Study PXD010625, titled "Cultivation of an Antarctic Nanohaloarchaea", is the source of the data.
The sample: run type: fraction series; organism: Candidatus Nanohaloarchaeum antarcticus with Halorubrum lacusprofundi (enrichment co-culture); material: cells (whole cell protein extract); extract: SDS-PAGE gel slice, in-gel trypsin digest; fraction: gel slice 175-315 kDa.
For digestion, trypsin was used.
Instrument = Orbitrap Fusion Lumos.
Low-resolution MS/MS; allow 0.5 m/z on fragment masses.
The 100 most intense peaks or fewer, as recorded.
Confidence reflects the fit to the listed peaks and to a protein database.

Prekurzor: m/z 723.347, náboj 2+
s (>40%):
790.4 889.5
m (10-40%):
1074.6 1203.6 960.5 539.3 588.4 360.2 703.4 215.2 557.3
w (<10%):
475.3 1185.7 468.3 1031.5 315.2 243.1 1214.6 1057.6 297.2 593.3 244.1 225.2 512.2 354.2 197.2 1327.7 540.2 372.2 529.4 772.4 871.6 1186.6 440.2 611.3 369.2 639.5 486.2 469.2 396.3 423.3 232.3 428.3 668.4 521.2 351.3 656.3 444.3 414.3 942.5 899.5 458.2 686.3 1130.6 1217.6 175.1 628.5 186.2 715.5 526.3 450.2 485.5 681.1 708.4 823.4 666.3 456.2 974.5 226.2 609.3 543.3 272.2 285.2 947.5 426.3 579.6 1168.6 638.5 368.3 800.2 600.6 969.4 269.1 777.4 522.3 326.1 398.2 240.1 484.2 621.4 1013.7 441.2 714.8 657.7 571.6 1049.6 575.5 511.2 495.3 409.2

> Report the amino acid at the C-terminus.
It is arginine (R).

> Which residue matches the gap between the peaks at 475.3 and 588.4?
The gap equals 113.1 and corresponds to leucine or isoleucine (L/I), which has a residue mass of 113.1.

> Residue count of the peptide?
14 residues in total.

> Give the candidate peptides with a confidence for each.
EIENAVSDIDGAGR
Conf.: 99%

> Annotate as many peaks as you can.
| m/z | ion |
|---|---|
| 232.3 | y2+ |
| 360.2 | y4+ |
| 475.3 | y5+ |
| 588.4 | y6+ |
| 703.4 | y7+ |
| 790.4 | y8+ |
| 889.5 | y9+ |
| 960.5 | y10+ |
| 1074.6 | y11+ |
| 1203.6 | y12+ |
| 243.1 | b2+ |
| 372.2 | b3+ |
| 486.2 | b4+ |
| 557.3 | b5+ |
| 1214.6 | b12+ |
| 772.4 | y8-H2O+ |
| 871.6 | y9-H2O+ |
| 1057.6 | y11-NH3+ |
| 1185.7 | y12-H2O+ |
| 593.3 | y12-H2O++ |
| 225.2 | b2-H2O+ |
| 354.2 | b3-H2O+ |
| 468.3 | b4-H2O+ |
| 539.3 | b5-H2O+ |
| 639.5 | b6-NH3+ |
| 529.4 | a5+ |
| 215.2 | a2+ or y2-NH3+ |

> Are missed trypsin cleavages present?
No missed cleavages.

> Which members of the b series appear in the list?
b2, b3, b4, b5 and b12.

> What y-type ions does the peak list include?
y2, y4, y5, y6, y7, y8, y9, y10, y11 and y12.

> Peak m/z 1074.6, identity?
You are looking at y11+ at m/z 1074.6, which corresponds to the last 11 residues (NAVSDIDGAGR), charge 1+.